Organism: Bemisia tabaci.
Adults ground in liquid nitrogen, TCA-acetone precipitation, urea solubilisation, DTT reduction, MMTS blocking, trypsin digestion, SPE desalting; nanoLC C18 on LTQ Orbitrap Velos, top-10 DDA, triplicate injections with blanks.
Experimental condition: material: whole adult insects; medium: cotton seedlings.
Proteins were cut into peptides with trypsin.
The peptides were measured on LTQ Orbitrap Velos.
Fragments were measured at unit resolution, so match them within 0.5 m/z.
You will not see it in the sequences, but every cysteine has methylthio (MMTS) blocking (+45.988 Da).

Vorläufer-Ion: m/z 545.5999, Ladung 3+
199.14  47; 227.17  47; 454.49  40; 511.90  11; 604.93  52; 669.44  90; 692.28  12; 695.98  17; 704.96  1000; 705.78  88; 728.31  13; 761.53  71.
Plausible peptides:
- LLAEDADSKSDEVSR [0.99]
Monoisotopic mass: 1633.7795 Da
Precursor mass error: -1.0 ppm
Intensity explained: 92%
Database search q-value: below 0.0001
Precursor neutral mass: 1633.778 Da
Explained peaks:
692.28	y6
454.49	y8^2+
604.93	y11^2+
669.44	y12^2+
704.96	y13^2+
761.53	y14^2+
227.17	b2
728.31	b7
199.14	a2